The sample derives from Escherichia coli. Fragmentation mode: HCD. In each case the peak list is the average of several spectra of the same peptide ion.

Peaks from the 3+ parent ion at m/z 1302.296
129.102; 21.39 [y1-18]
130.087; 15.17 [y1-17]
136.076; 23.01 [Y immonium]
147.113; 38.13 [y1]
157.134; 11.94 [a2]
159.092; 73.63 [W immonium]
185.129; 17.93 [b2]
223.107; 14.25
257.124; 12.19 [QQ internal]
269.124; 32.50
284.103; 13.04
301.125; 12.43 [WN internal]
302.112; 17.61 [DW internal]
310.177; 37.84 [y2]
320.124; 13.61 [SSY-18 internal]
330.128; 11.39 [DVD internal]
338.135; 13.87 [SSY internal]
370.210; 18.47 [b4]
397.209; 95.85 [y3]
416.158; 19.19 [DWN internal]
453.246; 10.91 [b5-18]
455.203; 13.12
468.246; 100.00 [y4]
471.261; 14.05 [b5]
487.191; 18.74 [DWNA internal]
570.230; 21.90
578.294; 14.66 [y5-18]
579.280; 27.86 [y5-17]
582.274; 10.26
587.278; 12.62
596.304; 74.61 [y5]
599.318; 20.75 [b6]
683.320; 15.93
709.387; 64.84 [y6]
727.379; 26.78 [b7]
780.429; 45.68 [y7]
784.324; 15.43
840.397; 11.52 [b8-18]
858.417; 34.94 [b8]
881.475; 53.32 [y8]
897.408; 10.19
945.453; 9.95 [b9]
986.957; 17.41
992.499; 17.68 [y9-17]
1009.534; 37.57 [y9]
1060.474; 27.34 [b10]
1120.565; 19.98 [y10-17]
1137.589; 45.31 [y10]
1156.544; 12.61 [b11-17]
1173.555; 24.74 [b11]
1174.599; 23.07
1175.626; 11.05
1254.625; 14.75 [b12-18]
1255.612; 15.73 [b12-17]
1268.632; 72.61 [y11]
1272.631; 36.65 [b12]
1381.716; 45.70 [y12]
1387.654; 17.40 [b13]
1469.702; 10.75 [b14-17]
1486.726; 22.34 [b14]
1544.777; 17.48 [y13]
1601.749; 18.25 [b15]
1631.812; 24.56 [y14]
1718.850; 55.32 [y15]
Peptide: ALGQTQQMSDLVDVDWNATISSYIMQQTALQASYK, probability 0.99
Mods: none; Elemental formula: C169H266N44O58S2; Monoisotopic mass: 3903.8659 Da; Share of listed intensity explained: 88%; Taxon: Escherichia coli